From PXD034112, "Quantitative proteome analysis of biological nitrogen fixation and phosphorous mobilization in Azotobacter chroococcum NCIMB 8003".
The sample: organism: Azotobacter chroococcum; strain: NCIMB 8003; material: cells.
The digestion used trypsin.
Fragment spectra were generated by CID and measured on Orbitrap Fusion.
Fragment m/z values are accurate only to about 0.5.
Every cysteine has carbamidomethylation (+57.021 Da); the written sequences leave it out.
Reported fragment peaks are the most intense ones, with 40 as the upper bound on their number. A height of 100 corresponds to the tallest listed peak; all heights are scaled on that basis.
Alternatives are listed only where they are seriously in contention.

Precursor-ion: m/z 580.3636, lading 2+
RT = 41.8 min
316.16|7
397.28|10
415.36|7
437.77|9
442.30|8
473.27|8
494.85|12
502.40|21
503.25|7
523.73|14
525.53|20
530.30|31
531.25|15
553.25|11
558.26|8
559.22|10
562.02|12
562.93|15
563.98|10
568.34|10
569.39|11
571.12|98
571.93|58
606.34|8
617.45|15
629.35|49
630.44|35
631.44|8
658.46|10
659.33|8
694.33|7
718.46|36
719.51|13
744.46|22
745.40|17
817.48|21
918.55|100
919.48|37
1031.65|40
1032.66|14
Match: KITVTDTILR (near certain, 99%)
PTMs: none | Error: +13.3 ppm | Matched intensity: 49% | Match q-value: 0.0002 | Precursor neutral mass: 1158.713 Da | Order not shown by the fragments: T7-R10
Assignments: b4 442.30, y4 502.40, y4 M+1 503.25, prec-H2O²⁺ 571.12, y5 617.45, b6 658.46, y6 718.46, y6 M+1 719.51, y7 817.48, y8 918.55, y8 M+1 919.48, y9 1031.65, y9 M+1 1032.66